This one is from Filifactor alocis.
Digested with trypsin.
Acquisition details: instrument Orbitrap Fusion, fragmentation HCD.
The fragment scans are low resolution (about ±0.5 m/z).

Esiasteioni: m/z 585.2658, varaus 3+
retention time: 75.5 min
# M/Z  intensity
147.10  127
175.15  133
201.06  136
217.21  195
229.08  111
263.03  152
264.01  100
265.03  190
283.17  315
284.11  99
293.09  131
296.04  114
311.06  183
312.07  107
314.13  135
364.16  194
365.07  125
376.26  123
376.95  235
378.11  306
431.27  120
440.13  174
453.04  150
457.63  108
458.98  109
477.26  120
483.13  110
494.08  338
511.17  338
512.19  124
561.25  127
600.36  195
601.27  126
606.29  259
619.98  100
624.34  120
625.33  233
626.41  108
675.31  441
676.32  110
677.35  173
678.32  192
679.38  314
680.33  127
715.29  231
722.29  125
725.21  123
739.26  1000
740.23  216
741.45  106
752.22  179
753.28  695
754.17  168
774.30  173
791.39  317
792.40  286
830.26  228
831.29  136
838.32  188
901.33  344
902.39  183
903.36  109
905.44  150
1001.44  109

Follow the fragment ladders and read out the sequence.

With a charge of 3+, the precursor at m/z 585.2658 amounts to 1752.776 Da as a neutral molecule.

y series | from C-terminus | start H2O + H+ (19.018):
y1 147.10: +128.08 = K/Q
y? 494.08: +346.98 = a gap that this step does not resolve
y? 625.33: +131.25 = M
y? 739.26: +113.93 = N
y? 838.32: +99.06 = V
y? 1001.44: +163.12 = Y
The whole peptide (MH+) lies 752.34 above the last y ion, matching a gap that this step does not resolve

Starting from a proton (1.007), the b series reads from the N-terminus:
b2 311.06: +310.05 = perhaps F + Y, or M(+15.99) + Y (order unknown)
b3 440.13: +129.07 = E
b4 511.17: +71.04 = A
b5 624.34: +113.17 = L/I
b6 753.28: +128.94 = E

Partial sequence: {310.05}EALEYVNM{346.98}(K/Q). L is written for L/I.

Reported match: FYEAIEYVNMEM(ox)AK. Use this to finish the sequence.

310.05: FY, 310.132 by calculation
346.98: EM(ox)A, 347.115 by calculation
Whole peptide: calculated 1752.774 Da, measured 1752.776.

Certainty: 98%
Peak identities: y1 (147.10), y4 (494.08), y5 (625.33), y6 (739.26), y7 (838.32), y8 (1001.44), b2 (311.06), b3 (440.13), b4 (511.17), b5 (624.34), b6 (753.28), y2-NH3 (201.06), b2-H2O (293.09), b5-H2O (606.29), a2 (283.17), a4 (483.13), y12++ or y6-NH3 (722.29), b4 isotope (512.19), y5 isotope (626.41), y6 isotope (740.23), b6 isotope (754.17)